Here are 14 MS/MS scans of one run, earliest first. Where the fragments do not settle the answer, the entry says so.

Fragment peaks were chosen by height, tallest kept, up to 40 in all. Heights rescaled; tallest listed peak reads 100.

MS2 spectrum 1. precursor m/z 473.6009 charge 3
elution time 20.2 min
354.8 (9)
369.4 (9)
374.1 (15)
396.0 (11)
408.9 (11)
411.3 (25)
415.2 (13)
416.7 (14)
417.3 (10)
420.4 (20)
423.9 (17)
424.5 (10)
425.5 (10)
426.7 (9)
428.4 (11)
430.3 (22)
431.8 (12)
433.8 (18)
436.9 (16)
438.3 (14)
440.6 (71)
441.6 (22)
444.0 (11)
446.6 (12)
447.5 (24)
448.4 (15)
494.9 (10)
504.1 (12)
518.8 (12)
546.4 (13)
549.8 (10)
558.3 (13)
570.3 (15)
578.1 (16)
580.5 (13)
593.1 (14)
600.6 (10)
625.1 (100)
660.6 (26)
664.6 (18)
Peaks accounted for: 411.3 is y6^2, 504.1 is y8^2, 625.1 is y11^2, 660.6 is y12^2, 440.6 is y12^3, 438.3 is b9^2
Best match: VAGGQGKNYQLKR (45%) or something unlisted (55%)

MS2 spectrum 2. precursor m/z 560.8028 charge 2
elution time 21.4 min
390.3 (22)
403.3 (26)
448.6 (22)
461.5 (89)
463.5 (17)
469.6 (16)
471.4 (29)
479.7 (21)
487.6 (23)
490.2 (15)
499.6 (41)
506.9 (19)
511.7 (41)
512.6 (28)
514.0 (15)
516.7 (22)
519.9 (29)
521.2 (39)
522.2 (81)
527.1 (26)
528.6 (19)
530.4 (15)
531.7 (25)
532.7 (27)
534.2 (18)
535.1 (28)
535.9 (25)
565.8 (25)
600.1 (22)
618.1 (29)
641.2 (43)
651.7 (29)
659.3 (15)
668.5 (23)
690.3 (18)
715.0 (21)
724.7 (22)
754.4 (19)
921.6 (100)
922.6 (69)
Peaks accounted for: none made
Best match: unknown

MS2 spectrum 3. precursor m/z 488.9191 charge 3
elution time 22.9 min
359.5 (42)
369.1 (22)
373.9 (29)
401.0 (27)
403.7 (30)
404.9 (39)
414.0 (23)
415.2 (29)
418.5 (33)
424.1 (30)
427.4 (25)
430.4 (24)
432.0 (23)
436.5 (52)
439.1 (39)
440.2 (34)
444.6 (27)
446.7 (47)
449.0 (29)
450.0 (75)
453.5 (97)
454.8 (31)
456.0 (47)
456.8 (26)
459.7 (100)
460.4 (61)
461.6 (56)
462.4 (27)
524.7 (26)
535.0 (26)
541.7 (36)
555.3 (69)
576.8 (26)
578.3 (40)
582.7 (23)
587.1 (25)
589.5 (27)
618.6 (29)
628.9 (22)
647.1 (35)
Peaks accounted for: 459.7 is y7^2, 541.7 is y8^2, 524.7 is b8^2
Best match: LRNYDKEEIER (30%) or something unlisted (70%)

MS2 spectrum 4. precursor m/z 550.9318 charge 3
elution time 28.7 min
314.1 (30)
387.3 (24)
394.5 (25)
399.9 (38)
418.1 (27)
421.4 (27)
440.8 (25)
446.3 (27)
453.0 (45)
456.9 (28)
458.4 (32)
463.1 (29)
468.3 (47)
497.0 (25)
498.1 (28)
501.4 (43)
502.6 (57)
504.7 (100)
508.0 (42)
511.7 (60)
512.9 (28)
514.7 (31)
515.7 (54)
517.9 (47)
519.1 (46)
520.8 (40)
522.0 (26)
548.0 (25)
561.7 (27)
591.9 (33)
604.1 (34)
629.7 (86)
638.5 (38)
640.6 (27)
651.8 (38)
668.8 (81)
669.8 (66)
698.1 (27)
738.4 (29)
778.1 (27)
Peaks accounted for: none made
Best match: no confident match

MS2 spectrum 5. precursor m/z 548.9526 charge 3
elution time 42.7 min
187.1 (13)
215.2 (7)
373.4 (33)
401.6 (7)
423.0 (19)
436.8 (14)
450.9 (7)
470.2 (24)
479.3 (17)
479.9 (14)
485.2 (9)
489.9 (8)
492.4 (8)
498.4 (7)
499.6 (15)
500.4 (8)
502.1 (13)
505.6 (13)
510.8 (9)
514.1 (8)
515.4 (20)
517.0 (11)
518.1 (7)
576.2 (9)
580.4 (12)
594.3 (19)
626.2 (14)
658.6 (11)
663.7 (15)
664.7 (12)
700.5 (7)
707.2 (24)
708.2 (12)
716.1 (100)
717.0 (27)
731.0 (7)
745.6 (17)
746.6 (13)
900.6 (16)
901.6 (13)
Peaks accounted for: 423.0 is y6^2, 479.3 is y7^2, 594.3 is y9^2, 658.6 is y10^2, 716.1 is y11^2, 515.4 is y12^3, 215.2 is b2, 401.6 is b7^2, 498.4 is b9^2, 576.2 is b10^2, 187.1 is a2
Best match: TLDENDLPPRYRR (85%) or something unlisted (15%)
Residues the ladder does not order: N5-D6, Y11-R13

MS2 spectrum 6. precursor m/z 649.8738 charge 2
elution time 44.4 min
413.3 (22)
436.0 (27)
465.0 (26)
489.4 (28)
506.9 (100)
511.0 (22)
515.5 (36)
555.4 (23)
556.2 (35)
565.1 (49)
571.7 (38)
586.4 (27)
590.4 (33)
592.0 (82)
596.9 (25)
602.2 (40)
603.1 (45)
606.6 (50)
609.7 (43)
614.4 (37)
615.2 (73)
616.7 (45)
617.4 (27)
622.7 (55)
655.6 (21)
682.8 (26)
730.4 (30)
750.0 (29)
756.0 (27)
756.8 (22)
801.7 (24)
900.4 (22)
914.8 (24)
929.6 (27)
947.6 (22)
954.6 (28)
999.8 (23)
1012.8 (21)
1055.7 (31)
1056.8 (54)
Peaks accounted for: 515.5 is y5, 602.2 is y6, 465.0 is y9^2, 565.1 is y11^2, 614.4 is y12^2, 1055.7 is b11
Best match: AVAEAVRSTLGPK (60%) or something unlisted (40%)

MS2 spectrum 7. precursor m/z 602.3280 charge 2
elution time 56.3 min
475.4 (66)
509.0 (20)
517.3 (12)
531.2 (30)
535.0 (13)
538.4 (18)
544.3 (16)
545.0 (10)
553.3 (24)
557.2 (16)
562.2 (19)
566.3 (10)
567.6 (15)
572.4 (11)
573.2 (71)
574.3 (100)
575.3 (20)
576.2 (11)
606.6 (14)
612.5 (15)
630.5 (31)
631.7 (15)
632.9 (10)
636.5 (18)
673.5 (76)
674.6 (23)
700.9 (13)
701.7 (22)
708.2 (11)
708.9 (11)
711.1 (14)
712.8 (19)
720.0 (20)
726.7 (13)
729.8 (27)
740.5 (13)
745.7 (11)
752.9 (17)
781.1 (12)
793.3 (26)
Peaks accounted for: none made
Best match: none found

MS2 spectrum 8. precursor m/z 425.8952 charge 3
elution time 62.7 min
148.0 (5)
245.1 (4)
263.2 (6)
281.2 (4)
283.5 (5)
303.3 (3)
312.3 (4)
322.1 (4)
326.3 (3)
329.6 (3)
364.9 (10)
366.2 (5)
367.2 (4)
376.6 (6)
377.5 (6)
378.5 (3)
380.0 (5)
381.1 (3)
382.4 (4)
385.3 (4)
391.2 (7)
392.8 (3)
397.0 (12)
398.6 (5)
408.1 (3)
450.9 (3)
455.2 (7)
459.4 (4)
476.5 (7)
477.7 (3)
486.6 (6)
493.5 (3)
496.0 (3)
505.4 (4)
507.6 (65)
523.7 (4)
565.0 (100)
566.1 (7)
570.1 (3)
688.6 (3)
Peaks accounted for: 263.2 is y2, 397.0 is y6^2, 450.9 is b7^2, 565.0 is b9^2, 507.6 is b8^2 or y4
Best match: TIRLREMIDE (70%) or something unlisted (30%)

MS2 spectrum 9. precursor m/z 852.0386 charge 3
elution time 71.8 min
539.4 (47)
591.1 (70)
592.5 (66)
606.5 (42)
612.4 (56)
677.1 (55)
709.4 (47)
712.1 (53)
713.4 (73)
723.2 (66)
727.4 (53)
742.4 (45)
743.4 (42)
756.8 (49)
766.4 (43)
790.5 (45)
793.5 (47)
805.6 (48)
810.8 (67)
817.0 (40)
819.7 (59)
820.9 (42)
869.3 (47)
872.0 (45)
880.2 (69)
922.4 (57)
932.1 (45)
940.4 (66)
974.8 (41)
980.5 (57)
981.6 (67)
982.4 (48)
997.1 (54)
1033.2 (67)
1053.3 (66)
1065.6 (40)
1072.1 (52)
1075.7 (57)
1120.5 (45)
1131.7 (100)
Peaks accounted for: none made
Best match: unknown

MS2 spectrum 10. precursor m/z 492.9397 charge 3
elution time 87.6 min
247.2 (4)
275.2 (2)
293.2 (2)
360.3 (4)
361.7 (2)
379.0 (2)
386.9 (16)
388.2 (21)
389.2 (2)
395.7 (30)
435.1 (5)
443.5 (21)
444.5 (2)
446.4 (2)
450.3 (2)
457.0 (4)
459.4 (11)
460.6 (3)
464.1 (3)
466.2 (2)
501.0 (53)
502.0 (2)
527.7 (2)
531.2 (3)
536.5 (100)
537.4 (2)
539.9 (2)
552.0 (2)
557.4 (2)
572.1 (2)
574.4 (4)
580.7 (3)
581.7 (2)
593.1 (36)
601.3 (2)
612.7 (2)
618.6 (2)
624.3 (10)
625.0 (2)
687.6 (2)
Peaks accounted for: 386.9 is y7^2, 443.5 is y8^2, 501.0 is y9^2, 536.5 is y10^2, 593.1 is y11^2, 395.7 is y11^3, 580.7 is b10^2, 388.2 is b3-18, 459.4 is b4-18, 389.2 is b3-18 13C
Best match: EYLADIGLREIGK (98%)
Residues the ladder does not order: E1-Y2, G7-E10, I11-K13

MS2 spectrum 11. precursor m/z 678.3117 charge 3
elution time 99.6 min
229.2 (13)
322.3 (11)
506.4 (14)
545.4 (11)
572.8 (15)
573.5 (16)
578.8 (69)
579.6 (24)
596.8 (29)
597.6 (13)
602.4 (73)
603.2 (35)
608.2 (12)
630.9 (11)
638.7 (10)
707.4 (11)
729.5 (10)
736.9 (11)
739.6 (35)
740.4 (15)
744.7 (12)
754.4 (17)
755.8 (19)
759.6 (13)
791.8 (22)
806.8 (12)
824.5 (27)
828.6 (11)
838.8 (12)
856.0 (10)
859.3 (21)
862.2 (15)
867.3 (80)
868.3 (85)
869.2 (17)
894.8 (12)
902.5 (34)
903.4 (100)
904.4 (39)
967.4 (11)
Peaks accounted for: none made
Best match: none found

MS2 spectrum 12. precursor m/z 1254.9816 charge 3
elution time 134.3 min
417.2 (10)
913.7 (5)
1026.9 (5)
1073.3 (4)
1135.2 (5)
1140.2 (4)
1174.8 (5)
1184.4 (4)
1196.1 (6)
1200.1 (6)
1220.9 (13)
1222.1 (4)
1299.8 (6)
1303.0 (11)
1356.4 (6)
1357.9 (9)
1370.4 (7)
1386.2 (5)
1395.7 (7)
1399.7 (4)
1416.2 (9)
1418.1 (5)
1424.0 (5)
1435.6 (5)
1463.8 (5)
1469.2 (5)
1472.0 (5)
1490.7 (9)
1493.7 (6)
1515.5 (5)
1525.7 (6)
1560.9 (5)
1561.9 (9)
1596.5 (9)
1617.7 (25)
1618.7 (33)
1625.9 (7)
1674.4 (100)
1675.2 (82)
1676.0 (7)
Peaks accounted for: 417.2 is y4, 913.7 is y9, 1463.8 is y26^2, 1560.9 is b28^2, 1561.9 is y28-18^2, 1395.7 is a13, 1617.7 is b29^2 or b15-17
Best match: TSSTFVITTIKDEPNPLNDYELEELKAALLPDVS (90%)
Residues the ladder does not order: T1-T8, T9-L25, K26-A28, P31-S34

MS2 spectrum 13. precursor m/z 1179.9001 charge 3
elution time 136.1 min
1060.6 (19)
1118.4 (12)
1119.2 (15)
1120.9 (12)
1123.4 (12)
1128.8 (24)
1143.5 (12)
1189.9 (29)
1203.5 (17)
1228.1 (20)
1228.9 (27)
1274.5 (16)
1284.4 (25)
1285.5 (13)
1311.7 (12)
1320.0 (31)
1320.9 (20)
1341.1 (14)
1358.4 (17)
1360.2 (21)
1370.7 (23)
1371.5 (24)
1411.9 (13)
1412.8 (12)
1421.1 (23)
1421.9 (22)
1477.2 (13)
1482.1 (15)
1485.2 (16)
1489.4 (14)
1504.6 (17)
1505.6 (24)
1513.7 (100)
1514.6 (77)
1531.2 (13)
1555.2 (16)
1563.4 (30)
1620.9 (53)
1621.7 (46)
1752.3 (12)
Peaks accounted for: 1123.4 is y9, 1284.4 is y22^2, 1320.0 is y23^2, 1421.1 is y25^2, 1513.7 is y27^2, 1118.4 is y30^3, 1411.9 is y25-18^2 or y12
Best match: NAIDVGQTTALDTLDELDKISSNLQNTVM(ox)DMR (15%) or NAIDVGQTTALDTLDELDKISSNLQNTVMDM(ox)R (15%) or something unlisted (70%)
The peaks do not settle the modification site.

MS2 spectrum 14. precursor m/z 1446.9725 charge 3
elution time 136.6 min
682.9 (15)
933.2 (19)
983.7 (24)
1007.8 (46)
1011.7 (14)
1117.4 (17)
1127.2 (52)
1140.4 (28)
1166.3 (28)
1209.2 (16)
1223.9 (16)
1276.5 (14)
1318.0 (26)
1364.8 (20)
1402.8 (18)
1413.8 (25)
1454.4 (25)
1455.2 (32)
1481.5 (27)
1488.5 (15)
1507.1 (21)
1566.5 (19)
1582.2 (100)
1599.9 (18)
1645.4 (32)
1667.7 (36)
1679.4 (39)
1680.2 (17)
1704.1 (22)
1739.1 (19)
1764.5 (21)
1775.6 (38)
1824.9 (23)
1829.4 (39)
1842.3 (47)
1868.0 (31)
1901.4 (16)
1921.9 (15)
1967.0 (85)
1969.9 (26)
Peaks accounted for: none made
Best match: unidentified

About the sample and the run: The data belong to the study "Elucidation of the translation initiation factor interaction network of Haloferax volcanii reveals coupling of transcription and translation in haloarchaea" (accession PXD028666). organism=Haloferax volcanii. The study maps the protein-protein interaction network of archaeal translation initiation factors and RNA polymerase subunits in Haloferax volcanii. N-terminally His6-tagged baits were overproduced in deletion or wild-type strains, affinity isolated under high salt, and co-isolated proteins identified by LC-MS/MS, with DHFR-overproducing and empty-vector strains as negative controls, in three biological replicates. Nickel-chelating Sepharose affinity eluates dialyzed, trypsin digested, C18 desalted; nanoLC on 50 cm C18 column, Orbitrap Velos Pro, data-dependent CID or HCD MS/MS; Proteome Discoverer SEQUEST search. The sample: material: cytoplasmic extract, nickel affinity eluate; extract: His6-tag co-affinity isolation, tryptic digest. Proteins were proteolysed with trypsin. Run on LTQ Orbitrap Velos, fragmented with CID. Fragments were measured at unit resolution, so match them within 0.5 m/z.